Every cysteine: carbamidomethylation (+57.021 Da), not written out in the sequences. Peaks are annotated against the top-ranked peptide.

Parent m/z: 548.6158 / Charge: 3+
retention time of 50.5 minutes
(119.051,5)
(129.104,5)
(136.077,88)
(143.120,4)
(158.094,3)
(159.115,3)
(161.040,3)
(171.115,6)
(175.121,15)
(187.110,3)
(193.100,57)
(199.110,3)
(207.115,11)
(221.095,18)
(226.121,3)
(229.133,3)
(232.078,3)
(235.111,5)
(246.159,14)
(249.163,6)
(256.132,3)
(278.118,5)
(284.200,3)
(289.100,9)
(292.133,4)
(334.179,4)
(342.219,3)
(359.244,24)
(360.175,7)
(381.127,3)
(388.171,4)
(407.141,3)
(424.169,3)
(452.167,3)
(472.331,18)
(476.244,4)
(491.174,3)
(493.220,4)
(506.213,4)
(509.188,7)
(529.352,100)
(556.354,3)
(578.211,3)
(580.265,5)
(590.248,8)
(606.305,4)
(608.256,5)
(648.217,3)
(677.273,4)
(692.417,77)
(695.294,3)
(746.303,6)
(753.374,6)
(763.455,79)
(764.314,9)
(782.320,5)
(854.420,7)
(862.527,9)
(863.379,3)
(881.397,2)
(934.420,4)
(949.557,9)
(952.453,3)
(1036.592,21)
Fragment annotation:
529.352 → y5
136.077 → immonium Y
763.455 → y7
692.417 → y6
193.100 → a2
359.244 → y3
1036.592 → y10
221.095 → b2
472.331 → y4
175.121 → y1
246.159 → y2
207.115 → internal AY-CO
949.557 → y9
289.100 → internal GCA
764.314 → b8-H2O
862.527 → y8
590.248 → b6-H2O
509.188 → b5
171.115 → internal VA
782.320 → b8
608.256 → b6
235.111 → internal AY
580.265 → a6
934.420 → b10-H2O
292.133 → internal AYG
388.171 → internal CAGV
677.273 → b7-H2O
143.120 → internal VA-CO
334.179 → internal VAY
232.078 → internal CA
452.167 → b4
229.133 → y2-NH3
342.219 → y3-NH3
863.379 → b9-H2O
158.094 → y1-NH3
491.174 → b5-H2O
159.115 → internal VS-CO
284.200 → internal GLL
695.294 → b7
424.169 → a4
187.110 → internal VS
381.127 → b3
881.397 → b9
Proposed peptide: YGCAGVSSVAYGLLAR
ID confidence: very high
Modifications: only the fixed ones; Theoretical neutral mass: 1642.8137 Da; Precursor error: +7.2 ppm; Explained intensity: 88%; Protein match: Glutaryl-CoA dehydrogenase, mitochondrial (GCDH, Q92947); Precursor neutral mass: 1642.826 Da; Stretches of unproven order: Y1-G2

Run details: Sample organism: Homo sapiens. Fragmentation mode: HCD.